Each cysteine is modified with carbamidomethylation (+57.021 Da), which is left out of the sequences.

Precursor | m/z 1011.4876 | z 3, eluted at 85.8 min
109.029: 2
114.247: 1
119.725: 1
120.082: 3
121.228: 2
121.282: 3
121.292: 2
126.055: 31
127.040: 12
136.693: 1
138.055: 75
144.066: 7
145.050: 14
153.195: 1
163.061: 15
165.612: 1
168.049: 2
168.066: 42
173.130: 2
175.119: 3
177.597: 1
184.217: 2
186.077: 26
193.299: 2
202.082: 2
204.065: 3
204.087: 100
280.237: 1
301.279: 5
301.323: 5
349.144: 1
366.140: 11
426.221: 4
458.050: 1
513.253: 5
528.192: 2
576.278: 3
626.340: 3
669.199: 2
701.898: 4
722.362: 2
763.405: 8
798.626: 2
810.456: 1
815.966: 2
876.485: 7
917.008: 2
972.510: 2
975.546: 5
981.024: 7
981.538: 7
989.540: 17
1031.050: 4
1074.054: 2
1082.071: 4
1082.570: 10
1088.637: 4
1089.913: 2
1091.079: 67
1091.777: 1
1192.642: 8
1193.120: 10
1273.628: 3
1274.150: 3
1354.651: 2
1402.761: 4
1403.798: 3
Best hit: NSFN(+1054.37)ISNLLVLHLSHNR [90%]
Error: +5.4 ppm
Explained intensity: 68%
Bonds covered: 11 of 16
Species: Homo sapiens
Order not fixed by the main ion series: N1-S2, N4-I5, S6-L8, H15-N16
Labelled peaks:
immonium F	120.082
HexNAc fragment oxonium	138.055
HexNAc fragment oxonium	144.066
HexNAc-2H2O oxonium	168.066
y1+	175.119
HexNAc-H2O oxonium	186.077
b2+	202.082
HexNAc oxonium	204.087
b3+	349.144
HexHexNAc oxonium	366.140
y3+	426.221
y4+	513.253
Hex2HexNAc oxonium	528.192
b5+	576.278
y5+	626.340
y12++	701.898
y6+	763.405
y7+	876.485
y8+	975.546
Y0++	989.540
y9+	1088.637
Y1++	1091.079
Y3++	1273.628
Y4++	1354.651

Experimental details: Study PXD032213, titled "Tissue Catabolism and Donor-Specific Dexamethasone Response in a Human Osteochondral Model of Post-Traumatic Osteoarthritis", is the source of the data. Sample origin: Homo sapiens. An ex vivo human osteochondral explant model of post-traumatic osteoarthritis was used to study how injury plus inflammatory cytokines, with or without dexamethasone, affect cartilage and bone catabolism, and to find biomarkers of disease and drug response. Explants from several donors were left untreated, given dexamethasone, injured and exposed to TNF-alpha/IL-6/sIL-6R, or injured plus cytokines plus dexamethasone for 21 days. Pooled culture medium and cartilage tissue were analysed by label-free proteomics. Sample conditions: material: articular cartilage; clinical group: normal (Collins grade 0-1); treatment: no treatment; time: 21 days culture; medium: low-glucose phenol red-free DMEM. Proteins were cut into peptides with trypsin. Spectra were recorded on Q Exactive HF-X using HCD fragmentation.